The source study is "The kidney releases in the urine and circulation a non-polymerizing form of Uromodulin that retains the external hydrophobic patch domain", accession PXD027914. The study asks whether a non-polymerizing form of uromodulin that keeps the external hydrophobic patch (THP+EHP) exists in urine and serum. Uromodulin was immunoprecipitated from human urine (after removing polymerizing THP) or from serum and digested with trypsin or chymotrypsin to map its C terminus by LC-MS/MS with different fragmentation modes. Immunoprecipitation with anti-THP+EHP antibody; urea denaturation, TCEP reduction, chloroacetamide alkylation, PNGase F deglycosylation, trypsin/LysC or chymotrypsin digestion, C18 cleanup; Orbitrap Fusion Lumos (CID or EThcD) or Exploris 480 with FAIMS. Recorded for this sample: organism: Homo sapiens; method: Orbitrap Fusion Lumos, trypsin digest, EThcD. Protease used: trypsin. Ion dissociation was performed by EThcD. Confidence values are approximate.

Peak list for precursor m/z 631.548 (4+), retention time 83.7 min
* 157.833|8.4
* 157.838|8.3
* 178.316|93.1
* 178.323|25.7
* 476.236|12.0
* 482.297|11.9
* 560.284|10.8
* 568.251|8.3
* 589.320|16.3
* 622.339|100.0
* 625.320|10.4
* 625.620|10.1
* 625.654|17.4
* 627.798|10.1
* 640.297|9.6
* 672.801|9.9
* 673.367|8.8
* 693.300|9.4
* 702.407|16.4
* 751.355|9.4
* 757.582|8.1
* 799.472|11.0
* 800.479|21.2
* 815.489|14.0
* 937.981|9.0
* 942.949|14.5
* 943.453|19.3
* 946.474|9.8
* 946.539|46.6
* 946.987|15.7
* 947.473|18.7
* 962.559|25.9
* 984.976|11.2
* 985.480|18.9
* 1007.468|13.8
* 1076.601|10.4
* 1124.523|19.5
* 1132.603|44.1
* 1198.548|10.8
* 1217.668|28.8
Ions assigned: 693.300 [z(5)], 942.949 [z(17)^2+], 1007.468 [z(18)^2+ +E], 751.355 [b(15)^2+], 640.297 [c(6)], 1124.523 [c(11)], 984.976 [c(19)^2+], 943.453 [z(17)^2+ isotope], 985.480 [c(19)^2+ isotope]
Interpretation: VGSSYETPGQTGLSHALEHMM[Oxidation]FK
ID confidence: 50%
Lower-ranked matches: VGSSYETPGQTGLSHALEHM[Oxidation]MFK 40%
Apparently also in the isolation window: ANGGFLILEAEK, 2+, precursor 631.34. Ions: 476.236 [y(4)], 560.284 [b(6)], 589.320 [y(5)], 673.367 [b(7)], 702.407 [y(6)], 815.489 [y(7)], 962.559 [y(8)], 1076.601 [y(10)]